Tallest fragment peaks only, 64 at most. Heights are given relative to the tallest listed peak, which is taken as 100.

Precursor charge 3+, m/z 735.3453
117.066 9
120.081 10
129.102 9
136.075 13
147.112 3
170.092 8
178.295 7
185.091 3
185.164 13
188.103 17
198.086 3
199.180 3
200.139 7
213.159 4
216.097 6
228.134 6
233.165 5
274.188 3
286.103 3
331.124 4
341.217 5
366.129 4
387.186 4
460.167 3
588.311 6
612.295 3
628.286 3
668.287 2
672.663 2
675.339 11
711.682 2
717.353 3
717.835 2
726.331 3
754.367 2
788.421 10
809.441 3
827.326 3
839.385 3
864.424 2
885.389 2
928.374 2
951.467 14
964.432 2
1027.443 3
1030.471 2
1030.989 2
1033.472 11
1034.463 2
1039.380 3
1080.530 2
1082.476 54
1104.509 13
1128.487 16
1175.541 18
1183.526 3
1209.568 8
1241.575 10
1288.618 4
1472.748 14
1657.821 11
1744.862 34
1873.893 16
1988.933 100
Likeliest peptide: [+57.0215]-SADESGQALLAAGHYASDEVR
Probability: 0.90
Mods: carbamidomethylation on the N-terminus | Calculated mass: 2203.0142 Da | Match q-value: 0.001 | Protein: Spectrin alpha chain, non-erythrocytic 1 (SPTAN1, Q13813) | Protein positions: 419-439 | Taxon: Homo sapiens | Precursor neutral mass: 2203.014 Da | Order not fixed by the main ion series: G6-Q7, A8-L9, G13-H14, Y15-E19, V20-R21
Ions assigned: y2 274.188; y7 839.385; y9 1033.472; y10 1104.509; y11 1175.541; y12 1288.618; y14 1472.748; y16 1657.821; y17 1744.862; y18 1873.893; y19 1988.933; y20++ 1030.471; b2 216.097; b3 331.124; b4 460.167; y17-NH3++ 864.424; b2-H2O 198.086; a1 117.066; a2 188.103; Imm-Y 136.075

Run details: The analysed material came from Homo sapiens. Experimental condition: strain: Jurkat T cells with Raji B cells; material: cell lysate; extract: Strep-Tactin affinity purification of PD-1 complexes. The protease used was trypsin. MS used: Orbitrap Fusion Lumos. Processing: isotope clusters collapsed and converted to charge 1; other peaks left as measured.